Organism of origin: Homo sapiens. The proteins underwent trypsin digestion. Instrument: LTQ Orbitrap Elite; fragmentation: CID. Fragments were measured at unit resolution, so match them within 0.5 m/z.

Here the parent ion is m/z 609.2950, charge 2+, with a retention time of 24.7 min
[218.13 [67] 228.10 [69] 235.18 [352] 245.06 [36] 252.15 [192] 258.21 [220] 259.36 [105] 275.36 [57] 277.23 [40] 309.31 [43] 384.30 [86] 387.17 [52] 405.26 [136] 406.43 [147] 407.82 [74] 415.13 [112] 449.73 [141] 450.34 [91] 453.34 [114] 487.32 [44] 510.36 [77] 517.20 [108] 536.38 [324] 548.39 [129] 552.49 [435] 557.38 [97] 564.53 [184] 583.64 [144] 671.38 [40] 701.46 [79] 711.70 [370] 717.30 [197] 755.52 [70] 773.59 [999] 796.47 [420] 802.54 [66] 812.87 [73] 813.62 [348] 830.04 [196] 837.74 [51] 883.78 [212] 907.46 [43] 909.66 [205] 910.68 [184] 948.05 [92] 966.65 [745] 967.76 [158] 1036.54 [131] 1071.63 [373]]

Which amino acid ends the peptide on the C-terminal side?
K, lysine.

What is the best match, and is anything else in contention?
NHGILYDEEK (99%)

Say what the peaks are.
966.65 y8 | 552.49 y9^2 | 796.47 y6 | 1071.63 b9 | 235.18 b2-NH3 | 813.62 b7 | 536.38 b9^2 | 258.21 y2-H2O | 909.66 y7 | 252.15 b2 | 967.76 y8 M+1 | 405.26 y3 or b4-NH3 | 387.17 y3-H2O | 309.31 b3

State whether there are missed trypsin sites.
Missed sites: 0.

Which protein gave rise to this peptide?
Complement factor H-related protein 1 (CFHR1, Q03591), residues 29 to 38 (other genes whose proteins hold it: 1).

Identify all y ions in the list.
y6, y7, y8 and y9.

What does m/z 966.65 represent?
m/z 966.65 is labelled y8, which refers to the last 8 residues (GILYDEEK), charge 1+.